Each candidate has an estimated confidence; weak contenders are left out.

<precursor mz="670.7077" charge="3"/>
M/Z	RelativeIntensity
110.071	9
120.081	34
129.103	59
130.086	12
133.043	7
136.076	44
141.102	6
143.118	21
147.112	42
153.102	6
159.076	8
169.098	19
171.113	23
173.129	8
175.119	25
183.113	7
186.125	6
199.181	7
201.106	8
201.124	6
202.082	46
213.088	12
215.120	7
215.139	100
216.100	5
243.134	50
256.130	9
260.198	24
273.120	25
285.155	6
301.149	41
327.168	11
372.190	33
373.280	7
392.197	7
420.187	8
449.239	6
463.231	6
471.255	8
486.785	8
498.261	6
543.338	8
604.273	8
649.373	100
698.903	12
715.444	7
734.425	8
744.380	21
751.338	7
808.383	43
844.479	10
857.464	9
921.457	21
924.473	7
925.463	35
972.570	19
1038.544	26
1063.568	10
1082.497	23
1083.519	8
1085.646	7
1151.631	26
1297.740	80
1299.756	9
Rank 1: LESNVAVPDIKEDQVLIK
ID confidence: high
Modified residues: none; Calculated monoisotopic mass: 2009.1045 Da; Matched intensity: 62%; Cleavages seen: 11 of 17; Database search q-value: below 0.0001; Residues whose order the peaks leave open: L1-E2, S3-V5, P8-D9, D13-V15
Peak identities: 649.37 (y(11)(2+)); 215.14 (a(2)); 1297.74 (y(11)); 129.10 (y(1)-H2O); 243.13 (b(2)); 202.08 (int(SN)); 147.11 (y(1)); 301.15 (int(SNV)); 925.46 (b(9)); 372.19 (int(SNVA)); 1038.54 (b(10)); 260.20 (y(2)); 171.11 (int(VA)); 143.12 (int(VA-CO)); 972.57 (y(8)); 213.09 (int(PD)); 130.09 (y(1)-NH3); 698.90 (y(12)(2+)); 844.48 (y(7)); 734.43 (y(13)(2+)); 486.79 (y(8)(2+)); 543.34 (y(9)(2+)); 1085.65 (y(9)); 373.28 (y(3)); 715.44 (y(6)); 285.16 (int(NVA))

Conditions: The sample under study is from Solanum lycopersicum. Digestion of the proteins employed trypsin. The instrument was Q Exactive.